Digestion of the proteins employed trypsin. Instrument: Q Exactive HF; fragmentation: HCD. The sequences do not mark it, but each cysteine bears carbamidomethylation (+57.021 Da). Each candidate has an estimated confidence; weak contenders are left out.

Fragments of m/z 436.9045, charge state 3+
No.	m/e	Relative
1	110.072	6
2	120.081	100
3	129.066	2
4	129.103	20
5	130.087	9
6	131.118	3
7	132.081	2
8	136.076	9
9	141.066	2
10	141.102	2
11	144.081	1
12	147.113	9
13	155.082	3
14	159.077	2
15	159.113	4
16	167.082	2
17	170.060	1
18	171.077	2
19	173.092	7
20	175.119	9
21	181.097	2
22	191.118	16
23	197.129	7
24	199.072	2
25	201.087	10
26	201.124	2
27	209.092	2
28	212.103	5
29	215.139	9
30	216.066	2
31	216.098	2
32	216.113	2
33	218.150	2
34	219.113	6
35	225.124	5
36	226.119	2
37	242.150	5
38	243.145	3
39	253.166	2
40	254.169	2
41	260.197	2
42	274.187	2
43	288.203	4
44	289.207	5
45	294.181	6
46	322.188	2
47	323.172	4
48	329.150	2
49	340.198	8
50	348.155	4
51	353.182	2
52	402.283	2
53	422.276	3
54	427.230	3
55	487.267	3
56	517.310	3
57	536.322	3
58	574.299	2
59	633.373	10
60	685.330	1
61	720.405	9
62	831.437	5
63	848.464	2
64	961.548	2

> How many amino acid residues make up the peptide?
11 residues long.

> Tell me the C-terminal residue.
Lysine, K.

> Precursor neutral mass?
First m/z − 1.00728, then × 3: 1307.692 Da.

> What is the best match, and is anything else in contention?
FAELQSPNKFK
Match confidence: 99%

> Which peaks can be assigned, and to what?
147.113,y1
294.181,y2
422.276,y3
536.322,y4
633.373,y5
720.405,y6
848.464,y7
961.548,y8
219.113,b2
348.155,b3
129.103,y1-H2O
130.087,y1-NH3
831.437,y7-NH3
191.118,a2
173.092,AE-CO internal
201.087,AE internal
212.103,PN internal
216.098,QS internal
242.150,LQ internal
243.145,NK internal
340.198,PNK internal
427.230,SPNK internal
487.267,PNKF internal
120.081,Imm-F

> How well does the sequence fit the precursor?
With a calculated m/z of 436.9031, the error comes to +3.3 ppm.